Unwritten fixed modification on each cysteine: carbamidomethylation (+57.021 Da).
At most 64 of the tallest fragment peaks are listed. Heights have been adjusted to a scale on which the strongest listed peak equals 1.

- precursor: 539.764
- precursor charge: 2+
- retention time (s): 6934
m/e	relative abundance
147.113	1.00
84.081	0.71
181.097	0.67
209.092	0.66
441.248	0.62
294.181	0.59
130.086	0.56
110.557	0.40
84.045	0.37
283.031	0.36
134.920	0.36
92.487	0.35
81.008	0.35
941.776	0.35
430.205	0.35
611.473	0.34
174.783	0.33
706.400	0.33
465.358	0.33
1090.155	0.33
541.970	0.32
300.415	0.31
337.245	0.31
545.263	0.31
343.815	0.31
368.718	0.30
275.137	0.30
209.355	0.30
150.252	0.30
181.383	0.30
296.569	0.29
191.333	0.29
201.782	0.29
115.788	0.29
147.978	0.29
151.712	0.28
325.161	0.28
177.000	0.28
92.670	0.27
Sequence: (-17.03)-QPDNSLFFK
Est. probability: 98%
Mods: cyclisation to pyroglutamate on the N-terminus | Theoretical neutral mass: 1077.5131 Da | Protein: 1,4-alpha-glucan branching enzyme (GBE1, A0A671V463) | Species: Sparus aurata | Measured neutral mass: 1077.513 Da | Order taken from the database: Q1-P2, D3-L6
Matched peaks:
  84.045 a1
  84.081 Imm-K-17
  130.086 y1-17
  147.113 y1
  181.097 a2
  209.092 b2
  294.181 y2
  441.248 y3

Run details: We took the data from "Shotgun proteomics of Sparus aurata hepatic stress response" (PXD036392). The sample originates from Sparus aurata. Sample conditions: material: liver; trial: hypoxia; time: 48 h. Proteins were proteolysed with trypsin. Source instrument: Q Exactive.